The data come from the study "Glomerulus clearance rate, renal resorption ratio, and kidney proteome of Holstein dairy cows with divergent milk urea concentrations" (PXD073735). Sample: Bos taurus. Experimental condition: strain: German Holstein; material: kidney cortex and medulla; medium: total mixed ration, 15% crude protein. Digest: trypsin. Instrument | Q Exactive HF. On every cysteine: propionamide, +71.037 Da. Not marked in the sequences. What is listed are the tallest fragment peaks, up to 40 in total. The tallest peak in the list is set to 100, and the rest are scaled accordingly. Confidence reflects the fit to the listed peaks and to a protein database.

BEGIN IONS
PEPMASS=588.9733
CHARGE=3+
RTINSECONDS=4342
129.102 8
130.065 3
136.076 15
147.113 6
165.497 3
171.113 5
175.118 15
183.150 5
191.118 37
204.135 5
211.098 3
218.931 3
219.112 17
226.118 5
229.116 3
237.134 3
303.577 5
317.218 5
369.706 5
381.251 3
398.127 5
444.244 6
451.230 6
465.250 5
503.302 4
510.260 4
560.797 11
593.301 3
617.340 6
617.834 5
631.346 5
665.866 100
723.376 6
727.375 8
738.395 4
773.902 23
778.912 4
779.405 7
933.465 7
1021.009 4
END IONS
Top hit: AFTDPLGLPDRPFYR - 0.99
PTMs: none
Formula: C83H121N21O22
Monoisotopic mass: 1763.8995 Da
Precursor error: -0.8 ppm
Explained intensity: 67%
From protein: glutamate carboxypeptidase II (FOLH1, F1MUP1)
Position in protein: 678-692
Measured neutral mass: 1763.898 Da
Stretches of unproven order: A1-F2, G7-D10, R11-Y14
Peak assignments: y11 2+ = 665.866, a2 = 191.118, y13 2+ = 773.902, b2 = 219.112, Y immonium = 136.076, y1 = 175.118, y9 2+ = 560.797, y7-NH3 = 933.465, y12 2+ = 723.376, y10 2+ = 617.340, int. LG = 171.113, y5 2+ = 369.706, int. PLGL = 381.251